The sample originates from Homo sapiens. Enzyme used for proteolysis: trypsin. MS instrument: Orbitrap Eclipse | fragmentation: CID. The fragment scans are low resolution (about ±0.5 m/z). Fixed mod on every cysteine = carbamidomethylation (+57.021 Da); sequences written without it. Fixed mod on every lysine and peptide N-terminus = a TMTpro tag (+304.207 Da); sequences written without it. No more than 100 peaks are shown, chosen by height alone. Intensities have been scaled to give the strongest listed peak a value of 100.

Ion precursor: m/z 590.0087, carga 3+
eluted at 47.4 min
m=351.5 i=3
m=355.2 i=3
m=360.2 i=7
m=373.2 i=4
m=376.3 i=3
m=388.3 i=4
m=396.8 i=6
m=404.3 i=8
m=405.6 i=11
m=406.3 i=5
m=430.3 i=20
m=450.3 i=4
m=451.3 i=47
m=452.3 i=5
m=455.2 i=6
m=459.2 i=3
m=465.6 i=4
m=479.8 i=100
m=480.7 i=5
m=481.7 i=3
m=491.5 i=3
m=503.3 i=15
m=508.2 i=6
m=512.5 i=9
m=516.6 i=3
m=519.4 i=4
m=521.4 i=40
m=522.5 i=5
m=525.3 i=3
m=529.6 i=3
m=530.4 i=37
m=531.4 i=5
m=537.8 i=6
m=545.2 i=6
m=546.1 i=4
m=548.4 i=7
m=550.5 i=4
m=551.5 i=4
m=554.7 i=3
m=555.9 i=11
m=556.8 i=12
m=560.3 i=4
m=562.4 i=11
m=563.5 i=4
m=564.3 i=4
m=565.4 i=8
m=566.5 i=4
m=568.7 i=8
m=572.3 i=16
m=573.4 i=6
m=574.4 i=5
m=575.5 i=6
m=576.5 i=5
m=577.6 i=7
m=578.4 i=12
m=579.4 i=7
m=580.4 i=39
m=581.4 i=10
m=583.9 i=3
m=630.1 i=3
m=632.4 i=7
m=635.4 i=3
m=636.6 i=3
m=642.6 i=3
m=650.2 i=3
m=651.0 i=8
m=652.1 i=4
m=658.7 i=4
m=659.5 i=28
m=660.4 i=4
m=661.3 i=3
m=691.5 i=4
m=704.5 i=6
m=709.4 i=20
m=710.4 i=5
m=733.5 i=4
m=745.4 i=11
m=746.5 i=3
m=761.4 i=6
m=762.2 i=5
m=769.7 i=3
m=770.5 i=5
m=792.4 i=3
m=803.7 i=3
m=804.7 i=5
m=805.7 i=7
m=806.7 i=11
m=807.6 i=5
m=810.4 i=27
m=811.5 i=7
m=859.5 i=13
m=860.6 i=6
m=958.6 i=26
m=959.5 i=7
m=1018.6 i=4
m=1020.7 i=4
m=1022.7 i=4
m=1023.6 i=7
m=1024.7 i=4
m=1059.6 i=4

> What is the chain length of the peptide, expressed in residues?
Its length is 10 residues.

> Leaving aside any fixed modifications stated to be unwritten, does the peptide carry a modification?
No modifications to list.

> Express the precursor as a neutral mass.
(m/z − 1.00728) × 3 = 1767.004 Da.

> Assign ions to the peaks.
376.3: a1; 404.3: b1; 430.3: b5(2+); 451.3: y1; 452.3: y1 13C; 479.8: b6(2+); 503.3: y6-H2O(2+); 512.5: y6(2+); 521.4: b7-H2O(2+); 530.4: b7(2+); 562.4: y2-H2O; 563.5: y2-H2O 13C; 580.4: y2; 581.4: y2 13C; 632.4: b3; 659.5: b9(2+); 709.4: y3; 710.4: y3 13C; 745.4: b4; 746.5: b4 13C; 810.4: y4; 811.5: y4 13C; 859.5: b5; 860.6: b5 13C; 958.6: b6; 959.5: b6 13C; 1023.6: y6; 1024.7: y6 13C; 1059.6: b7

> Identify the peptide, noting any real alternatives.
1) VNNLNVTEEK (almost certain, 99%)

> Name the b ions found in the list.
b1, b3, b4, b5, b6, b7 and b9.

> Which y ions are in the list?
y1, y2, y3, y4 and y6.

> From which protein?
Superoxide dismutase [Mn], mitochondrial (SOD2, P04179), residues 59 to 68.